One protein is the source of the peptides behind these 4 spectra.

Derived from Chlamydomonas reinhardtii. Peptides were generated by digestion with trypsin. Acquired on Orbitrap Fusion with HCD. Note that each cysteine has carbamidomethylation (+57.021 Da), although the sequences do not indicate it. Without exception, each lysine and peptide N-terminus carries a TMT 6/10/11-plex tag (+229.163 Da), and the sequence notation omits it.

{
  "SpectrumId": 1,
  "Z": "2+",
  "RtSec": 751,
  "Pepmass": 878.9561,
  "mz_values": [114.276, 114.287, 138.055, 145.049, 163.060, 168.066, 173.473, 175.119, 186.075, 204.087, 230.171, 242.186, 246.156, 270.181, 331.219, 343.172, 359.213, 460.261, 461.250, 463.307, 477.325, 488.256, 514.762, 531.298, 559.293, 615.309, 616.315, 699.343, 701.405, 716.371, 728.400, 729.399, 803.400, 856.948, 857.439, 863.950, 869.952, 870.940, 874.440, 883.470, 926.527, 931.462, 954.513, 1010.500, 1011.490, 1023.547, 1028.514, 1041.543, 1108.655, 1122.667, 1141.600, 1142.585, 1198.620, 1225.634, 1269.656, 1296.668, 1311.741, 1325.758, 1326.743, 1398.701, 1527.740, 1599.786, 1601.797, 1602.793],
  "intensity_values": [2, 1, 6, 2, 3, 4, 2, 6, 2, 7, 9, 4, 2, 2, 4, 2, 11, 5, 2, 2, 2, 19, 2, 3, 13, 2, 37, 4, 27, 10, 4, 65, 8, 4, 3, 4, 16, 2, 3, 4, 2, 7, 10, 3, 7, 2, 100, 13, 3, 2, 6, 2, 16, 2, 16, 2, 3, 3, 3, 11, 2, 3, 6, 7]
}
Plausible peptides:
* EEAGLPGASPSATNAR (99%)
Ions assigned:
175.12  y1 +R
246.16  y2 +A
461.25  y4 +TN
716.37  y7 +PSA
803.40  y8 +S
874.44  y9 +A
931.46  y10 +G
1028.51  y11 +P
514.76  y11++
1141.60  y12 +L
1198.62  y13 +G
1269.66  y14 +A
1398.70  y15 +E
359.21  b1 +E
488.26  b2 +E
559.29  b3 +A
616.32  b4 +G
729.40  b5 +L
883.47  b7 +PG
954.51  b8 +A
1041.54  b9 +S
1225.63  b11 +PS
1296.67  b12 +A
343.17  y3-NH3
699.34  y7-NH3
1010.50  y11-H2O
1011.49  y11-NH3
331.22  a1
460.26  a2
531.30  a3
701.41  a5
869.95  p-H2O++
230.17  tag ion

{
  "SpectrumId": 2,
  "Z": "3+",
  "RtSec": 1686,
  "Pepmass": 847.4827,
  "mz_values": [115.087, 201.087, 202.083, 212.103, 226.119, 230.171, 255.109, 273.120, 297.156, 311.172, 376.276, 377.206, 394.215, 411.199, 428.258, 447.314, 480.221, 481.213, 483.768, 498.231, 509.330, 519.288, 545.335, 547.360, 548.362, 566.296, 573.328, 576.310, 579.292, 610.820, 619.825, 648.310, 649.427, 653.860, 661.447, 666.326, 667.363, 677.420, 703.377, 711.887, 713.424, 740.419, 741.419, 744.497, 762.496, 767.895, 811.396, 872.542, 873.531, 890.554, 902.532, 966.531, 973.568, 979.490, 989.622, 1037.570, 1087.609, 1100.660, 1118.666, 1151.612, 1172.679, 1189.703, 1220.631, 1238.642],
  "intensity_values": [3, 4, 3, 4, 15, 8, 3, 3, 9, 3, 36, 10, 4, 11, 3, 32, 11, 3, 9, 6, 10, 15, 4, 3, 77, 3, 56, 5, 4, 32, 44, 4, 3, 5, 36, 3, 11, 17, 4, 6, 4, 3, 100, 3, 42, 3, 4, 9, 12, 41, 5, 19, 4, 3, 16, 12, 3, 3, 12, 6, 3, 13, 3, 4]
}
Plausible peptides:
* M(ox)PVPAPQANSLAEVQTITAK (90%)
Ions assigned:
376.28  y1 +K
447.31  y2 +A
548.36  y3 +T
661.45  y4 +I
762.50  y5 +T
890.55  y6 +Q
989.62  y7 +V
1118.67  y8 +E
1189.70  y9 +A
377.21  b1 +M(ox)
573.33  b3 +PV
741.42  b5 +PA
966.53  b7 +PQ
1037.57  b8 +A
1151.61  b9 +N
1238.64  b10 +S
872.54  y6-H2O
873.53  y6-NH3
1100.66  y8-H2O
1172.68  y9-NH3
509.33  b3-CH4SO
677.42  b5-CH4SO
902.53  b7-CH4SO
973.57  b8-CH4SO
1087.61  b9-CH4SO
1220.63  b10-H2O
545.34  a3
713.42  a5
201.09  internal AE
202.08  internal NS
226.12  internal PQ
255.11  internal ANS-H2O
273.12  internal ANS
297.16  internal APQ
411.20  internal PQAN
498.23  internal PQANS
579.29  internal PAPQAN
230.17  tag ion

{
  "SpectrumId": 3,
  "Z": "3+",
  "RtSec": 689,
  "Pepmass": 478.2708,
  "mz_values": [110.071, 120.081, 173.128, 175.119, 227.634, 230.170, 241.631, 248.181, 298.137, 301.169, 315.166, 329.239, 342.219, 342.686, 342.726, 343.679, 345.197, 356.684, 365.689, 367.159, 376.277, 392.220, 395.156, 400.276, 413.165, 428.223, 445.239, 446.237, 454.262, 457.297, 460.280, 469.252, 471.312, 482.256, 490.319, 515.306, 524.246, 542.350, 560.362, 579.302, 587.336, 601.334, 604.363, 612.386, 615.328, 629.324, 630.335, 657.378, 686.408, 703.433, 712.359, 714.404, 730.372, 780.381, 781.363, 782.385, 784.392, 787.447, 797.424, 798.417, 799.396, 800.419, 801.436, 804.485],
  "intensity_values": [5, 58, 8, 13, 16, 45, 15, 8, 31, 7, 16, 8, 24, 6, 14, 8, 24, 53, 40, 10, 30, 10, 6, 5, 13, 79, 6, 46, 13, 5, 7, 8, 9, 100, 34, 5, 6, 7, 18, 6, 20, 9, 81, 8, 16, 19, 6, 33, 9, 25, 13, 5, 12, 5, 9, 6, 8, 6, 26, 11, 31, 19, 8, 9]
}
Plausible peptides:
* DHFTVNNK (99%)
Ions assigned:
376.28  y1 +K
490.32  y2 +N
604.36  y3 +N
703.43  y4 +V
804.49  y5 +T
345.20  b1 +D
482.26  b2 +H
241.63  b2++
629.32  b3 +F
315.17  b3++
730.37  b4 +T
365.69  b4++
587.34  y3-NH3
686.41  y4-NH3
787.45  y5-NH3
712.36  b4-H2O
356.68  b4-H2O++
454.26  a2
601.33  a3
110.07  immonium H
120.08  immonium F
230.17  tag ion

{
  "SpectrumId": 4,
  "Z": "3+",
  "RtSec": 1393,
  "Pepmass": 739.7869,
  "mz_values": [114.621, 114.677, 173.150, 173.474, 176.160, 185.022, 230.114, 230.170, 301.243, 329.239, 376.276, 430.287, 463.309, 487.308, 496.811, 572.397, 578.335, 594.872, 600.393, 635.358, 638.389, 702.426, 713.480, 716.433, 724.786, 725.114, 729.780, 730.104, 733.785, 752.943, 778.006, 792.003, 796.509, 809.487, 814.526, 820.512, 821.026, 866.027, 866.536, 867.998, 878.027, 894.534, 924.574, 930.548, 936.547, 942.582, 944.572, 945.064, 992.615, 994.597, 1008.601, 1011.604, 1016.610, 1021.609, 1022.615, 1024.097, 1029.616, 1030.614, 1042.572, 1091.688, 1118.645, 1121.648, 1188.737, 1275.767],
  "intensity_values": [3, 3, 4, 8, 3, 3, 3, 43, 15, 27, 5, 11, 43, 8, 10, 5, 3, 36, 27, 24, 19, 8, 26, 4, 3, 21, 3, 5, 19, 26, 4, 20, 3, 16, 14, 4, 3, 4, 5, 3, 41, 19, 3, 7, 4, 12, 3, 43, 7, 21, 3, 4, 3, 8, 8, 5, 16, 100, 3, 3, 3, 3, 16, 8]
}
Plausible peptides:
* VTGLITQSPVKGDSK (99%)
Ions assigned:
376.28  y1 +K
463.31  y2 +S
578.34  y3 +D
635.36  y4 +G
992.62  y5 +K
496.81  y5++
1091.69  y6 +V
1188.74  y7 +P
594.87  y7++
1275.77  y8 +S
638.39  y8++
752.94  y10++ +TQ
809.49  y11++ +I
866.03  y12++ +L
894.53  y13++ +G
945.06  y14++ +T
329.24  b1 +V
430.29  b2 +T
487.31  b3 +G
600.39  b4 +L
713.48  b5 +I
814.53  b6 +T
942.58  b7 +Q
1029.62  b8 +S
792.00  b11++ +PVK
820.51  b12++ +G
878.03  b13++ +D
936.55  y14-NH3++
796.51  b6-H2O
924.57  b7-H2O
1011.60  b8-H2O
301.24  a1
572.40  a4
733.79  p-H2O+++
230.11  internal TQ
230.17  tag ion
866.54  y12++ isotope

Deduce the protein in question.
Fibrocystin-L (CHLRE_07g340450v5, A0A2K3DKH4).